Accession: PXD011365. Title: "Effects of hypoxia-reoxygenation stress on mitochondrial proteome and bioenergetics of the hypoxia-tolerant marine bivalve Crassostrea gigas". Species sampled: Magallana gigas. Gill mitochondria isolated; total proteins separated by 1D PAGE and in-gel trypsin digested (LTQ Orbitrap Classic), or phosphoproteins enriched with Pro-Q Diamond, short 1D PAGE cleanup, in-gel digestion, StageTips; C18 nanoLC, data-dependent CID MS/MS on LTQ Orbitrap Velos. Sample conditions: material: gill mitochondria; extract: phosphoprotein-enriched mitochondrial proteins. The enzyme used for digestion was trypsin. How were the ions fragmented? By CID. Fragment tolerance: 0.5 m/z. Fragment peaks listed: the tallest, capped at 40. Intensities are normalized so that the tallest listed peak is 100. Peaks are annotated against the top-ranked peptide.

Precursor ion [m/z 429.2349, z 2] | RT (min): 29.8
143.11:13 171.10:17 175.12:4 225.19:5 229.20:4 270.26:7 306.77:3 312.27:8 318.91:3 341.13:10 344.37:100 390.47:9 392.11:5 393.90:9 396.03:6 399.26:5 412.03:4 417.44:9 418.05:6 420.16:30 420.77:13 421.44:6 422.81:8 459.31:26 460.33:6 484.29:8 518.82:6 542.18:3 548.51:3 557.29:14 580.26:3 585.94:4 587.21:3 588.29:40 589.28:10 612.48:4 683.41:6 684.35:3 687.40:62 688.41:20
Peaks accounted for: 175.12 y1 +R, 312.27 y2 +H, 459.31 y3 +F, 588.29 y4 +E, 687.40 y5 +V, 344.37 y5^2, 393.90 y6^2 +V, 171.10 b2 +AV, 270.26 b3 +V, 399.26 b4 +E, 683.41 b6 +FH, 143.11 a2, 420.16 prec-H2O^2, 460.33 y3 iso1, 589.28 y4 iso1, 684.35 b6 iso1, 688.41 y5 iso1
Match: AVVEFHR (confident)
Modified residues: none
Molecular formula: C39H60N12O10
Share of listed intensity explained: 72%
Bond coverage: 6 of 6
Measured neutral mass: 856.455 Da
Residues the ladder does not order: none